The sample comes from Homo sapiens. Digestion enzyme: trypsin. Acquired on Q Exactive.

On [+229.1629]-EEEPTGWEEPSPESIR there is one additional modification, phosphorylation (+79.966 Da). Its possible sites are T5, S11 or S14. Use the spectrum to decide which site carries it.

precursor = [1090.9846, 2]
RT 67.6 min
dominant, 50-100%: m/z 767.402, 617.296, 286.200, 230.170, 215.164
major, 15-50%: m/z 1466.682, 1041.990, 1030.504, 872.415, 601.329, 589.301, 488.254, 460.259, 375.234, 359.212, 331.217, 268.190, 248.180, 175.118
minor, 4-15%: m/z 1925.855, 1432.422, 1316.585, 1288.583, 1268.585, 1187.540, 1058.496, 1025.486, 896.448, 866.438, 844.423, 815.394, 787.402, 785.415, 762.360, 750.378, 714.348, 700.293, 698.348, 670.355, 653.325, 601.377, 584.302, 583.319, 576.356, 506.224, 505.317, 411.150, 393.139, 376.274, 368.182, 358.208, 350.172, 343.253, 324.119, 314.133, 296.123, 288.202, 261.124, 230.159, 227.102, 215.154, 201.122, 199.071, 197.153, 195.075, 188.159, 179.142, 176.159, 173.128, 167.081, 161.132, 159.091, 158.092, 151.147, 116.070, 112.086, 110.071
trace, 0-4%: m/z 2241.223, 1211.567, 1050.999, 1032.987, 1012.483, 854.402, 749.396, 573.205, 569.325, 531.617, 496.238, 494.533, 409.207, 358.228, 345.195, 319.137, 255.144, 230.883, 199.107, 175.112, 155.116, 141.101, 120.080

The modified site is S11, giving [+229.1629]-EEEPTGWEEPS[+79.9663]PESIR. Localization to S11 is in line with y3 at 375.234 and y5 at 601.329; localization to S14 is not. What is seen for b6 at 872.415, b8 at 1187.540 and b9 at 1316.585 fits S11 and does not fit T5.

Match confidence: 99%
Annotated peaks: 112.09: Imm-R-NH3 | 158.09: y1-NH3 | 159.09: Imm-W | 173.13: int(SI-CO) | 175.12: y1 | 199.11: int(PT) | 201.12: int(SI) | 227.10: int(EP) | 230.17: cleaved tag | 288.20: y2 | 296.12: int(PES-H2O) | 314.13: int(PES) | 331.22: a1 | 358.21: y3-NH3 | 359.21: b1 | 375.23: y3 | 460.26: a2 | 488.25: b2 | 583.32: y5-H2O | 584.30: y5-NH3 | 589.30: a3 | 601.33: y5 | 617.30: b3 | 670.36: y6-H3PO4 | 700.29: int(PTGWEE) | 714.35: b4 | 767.40: y7-H3PO4 | 787.40: a5 | 815.39: b5 | 844.42: a6 | 854.40: b6-H2O | 872.42: b6 | 896.45: y8-H3PO4 | 1025.49: y9-H3PO4 | 1030.50: a7 | 1041.99: precursor-H3PO4^2 | 1058.50: b7 | 1187.54: b8 | 1211.57: y10-H3PO4 | 1268.59: y11-H3PO4 | 1288.58: a9 | 1316.59: b9 | 1466.68: y13-H3PO4